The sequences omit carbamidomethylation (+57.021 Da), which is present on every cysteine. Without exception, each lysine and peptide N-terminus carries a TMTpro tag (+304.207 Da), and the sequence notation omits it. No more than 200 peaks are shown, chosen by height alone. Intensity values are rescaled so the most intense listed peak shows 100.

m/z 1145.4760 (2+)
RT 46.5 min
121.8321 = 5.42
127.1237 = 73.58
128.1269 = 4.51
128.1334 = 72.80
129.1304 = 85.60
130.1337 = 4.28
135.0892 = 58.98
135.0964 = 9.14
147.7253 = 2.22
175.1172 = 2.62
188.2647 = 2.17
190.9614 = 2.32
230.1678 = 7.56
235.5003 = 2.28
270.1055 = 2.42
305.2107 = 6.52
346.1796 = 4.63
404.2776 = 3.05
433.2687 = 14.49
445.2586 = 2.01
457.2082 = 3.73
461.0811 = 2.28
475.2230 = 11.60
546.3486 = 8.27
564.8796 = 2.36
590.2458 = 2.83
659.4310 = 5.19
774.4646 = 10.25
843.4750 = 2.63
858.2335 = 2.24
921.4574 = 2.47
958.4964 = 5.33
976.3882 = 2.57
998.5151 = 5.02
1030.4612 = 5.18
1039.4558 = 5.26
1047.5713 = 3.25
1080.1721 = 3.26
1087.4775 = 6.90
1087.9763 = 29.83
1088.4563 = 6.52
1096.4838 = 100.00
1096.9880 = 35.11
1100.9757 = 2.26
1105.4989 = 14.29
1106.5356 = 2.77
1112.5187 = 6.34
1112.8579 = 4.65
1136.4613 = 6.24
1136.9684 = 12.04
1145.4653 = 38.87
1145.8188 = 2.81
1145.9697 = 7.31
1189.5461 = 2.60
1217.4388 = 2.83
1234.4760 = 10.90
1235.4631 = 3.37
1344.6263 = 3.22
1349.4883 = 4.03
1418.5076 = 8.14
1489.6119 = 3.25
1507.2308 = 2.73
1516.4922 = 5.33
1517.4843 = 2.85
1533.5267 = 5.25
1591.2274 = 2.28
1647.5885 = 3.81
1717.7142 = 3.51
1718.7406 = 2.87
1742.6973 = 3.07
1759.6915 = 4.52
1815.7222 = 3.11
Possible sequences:
#1 QLLDS[Phospho]DEEQEEDEGRN, 99%
Modifications: phosphorylation on S5
Molecular formula: C82[13C]7H142N23[15N]2O43P
Intensity explained: 66%
Bonds covered: 10 of 15
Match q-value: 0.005
Protein: Protein timeless homolog (TIMELESS, Q9UNS1)
Residues: 1169-1184
Species: Homo sapiens
Cleavage: one end was not made by the enzyme
Matched peaks:
precursor-H3PO4^2 1096.48
reporter ion 129.13
reporter ion 127.12
reporter ion 128.13
precursor-H3PO4^2+i 1096.99
b1 433.27
precursor-NH3^2 1136.97
y4 475.22
y10 1234.48
b4 774.46
b2 546.35
y12-H3PO4 1418.51
whole tag 305.21
precursor-H2O^2 1136.46
b6-H3PO4 958.50
y12 1516.49
b6-NH3 1039.46
y13-H3PO4 1533.53
b3 659.43
b15-H3PO4^2 1030.46
y3 346.18
y15-H3PO4 1759.69
reporter ion 128.13
reporter ion 130.13
y11 1349.49
y4-H2O 457.21
b9-H3PO4 1344.63
b12 1815.72
y12+i 1517.48
y5 590.25
y10-NH3 1217.44
b5-H3PO4 843.48
y8 976.39

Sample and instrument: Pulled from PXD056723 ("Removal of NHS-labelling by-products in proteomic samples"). Organisms in this study: Homo sapiens and Bos taurus. Conditions of this sample: strain: Expi293; material: cell line tryptic peptides; treatment: pooled quench conditions; extract: phosphopeptide enriched (Zr IMAC); pooled channels: Tris, hydroxylamine, methylamine quench. Digested with trypsin. For these measurements the instrument was Orbitrap Ascend and fragmentation was done by HCD.